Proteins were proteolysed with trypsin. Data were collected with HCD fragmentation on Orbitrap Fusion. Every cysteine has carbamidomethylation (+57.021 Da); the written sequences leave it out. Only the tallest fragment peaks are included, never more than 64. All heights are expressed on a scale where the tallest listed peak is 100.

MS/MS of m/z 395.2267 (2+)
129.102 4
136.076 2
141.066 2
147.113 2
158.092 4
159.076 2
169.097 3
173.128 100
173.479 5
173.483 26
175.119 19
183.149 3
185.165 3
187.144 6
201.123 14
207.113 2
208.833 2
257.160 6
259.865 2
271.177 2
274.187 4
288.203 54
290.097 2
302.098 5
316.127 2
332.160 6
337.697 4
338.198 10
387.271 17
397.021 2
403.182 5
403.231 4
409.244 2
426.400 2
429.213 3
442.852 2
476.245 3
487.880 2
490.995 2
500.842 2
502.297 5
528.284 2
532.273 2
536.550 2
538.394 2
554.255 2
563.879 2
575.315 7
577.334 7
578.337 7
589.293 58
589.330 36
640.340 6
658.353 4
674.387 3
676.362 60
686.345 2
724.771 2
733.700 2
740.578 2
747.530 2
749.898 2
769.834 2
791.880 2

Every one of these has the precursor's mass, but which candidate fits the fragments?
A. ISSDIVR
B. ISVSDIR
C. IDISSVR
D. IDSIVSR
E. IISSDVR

Option A: ISSDIVR.

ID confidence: 0.99
Peaks accounted for: {"y1-NH3": 158.092, "a2": 173.128, "y1": 175.119, "b2": 201.123, "y2-NH3": 257.160, "y2": 274.187, "internal-SSD": 290.097, "y3": 387.271, "b4": 403.182, "y4": 502.297, "y5": 589.330, "y6-H2O": 658.353, "y6": 676.362}